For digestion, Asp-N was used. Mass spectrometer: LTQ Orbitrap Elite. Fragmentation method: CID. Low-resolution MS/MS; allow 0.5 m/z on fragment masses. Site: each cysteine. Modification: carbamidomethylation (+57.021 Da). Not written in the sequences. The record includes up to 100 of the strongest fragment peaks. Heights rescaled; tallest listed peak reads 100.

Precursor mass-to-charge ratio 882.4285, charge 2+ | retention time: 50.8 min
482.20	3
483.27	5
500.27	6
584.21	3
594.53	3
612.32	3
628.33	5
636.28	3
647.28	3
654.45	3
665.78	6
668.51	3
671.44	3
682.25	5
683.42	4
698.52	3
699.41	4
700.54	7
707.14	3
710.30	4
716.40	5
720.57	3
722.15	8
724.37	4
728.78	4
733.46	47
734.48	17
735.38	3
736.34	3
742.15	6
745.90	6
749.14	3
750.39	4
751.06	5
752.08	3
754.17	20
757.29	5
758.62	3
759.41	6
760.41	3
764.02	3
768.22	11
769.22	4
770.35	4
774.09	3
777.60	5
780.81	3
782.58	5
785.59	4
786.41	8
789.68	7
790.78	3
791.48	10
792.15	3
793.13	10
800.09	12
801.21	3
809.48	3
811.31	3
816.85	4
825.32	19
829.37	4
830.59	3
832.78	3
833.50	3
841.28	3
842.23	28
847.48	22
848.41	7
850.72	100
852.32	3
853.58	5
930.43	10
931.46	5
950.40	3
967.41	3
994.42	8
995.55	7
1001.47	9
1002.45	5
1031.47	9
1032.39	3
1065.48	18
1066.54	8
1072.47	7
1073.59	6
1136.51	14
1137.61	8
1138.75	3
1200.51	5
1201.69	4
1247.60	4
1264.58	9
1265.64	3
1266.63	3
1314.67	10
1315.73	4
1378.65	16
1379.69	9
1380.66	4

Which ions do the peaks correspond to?
636.28 [y5]; 733.46 [y6]; 847.48 [y7]; 994.42 [y8]; 1065.48 [y9]; 1136.51 [y10]; 1264.58 [y11]; 1378.65 [y12]; 754.17 [y13^2]; 500.27 [b5]; 628.33 [b6]; 699.41 [b7]; 1031.47 [b10]; 800.09 [b15^2]; 716.40 [y6-NH3]; 829.37 [y7-H2O]; 1247.60 [y11-NH3]; 482.20 [b5-H2O]; 483.27 [b5-NH3]; 682.25 [b7-NH3]; 734.48 [y6 M+1]; 848.41 [y7 M+1]; 1032.39 [b10 M+1]; 1066.54 [y9 M+1]; 1137.61 [y10 M+1]; 1265.64 [y11 M+1]; 1379.69 [y12 M+1]

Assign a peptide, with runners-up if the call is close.
  DAAKNQAAM[Oxidation]NPRNTVF - 99%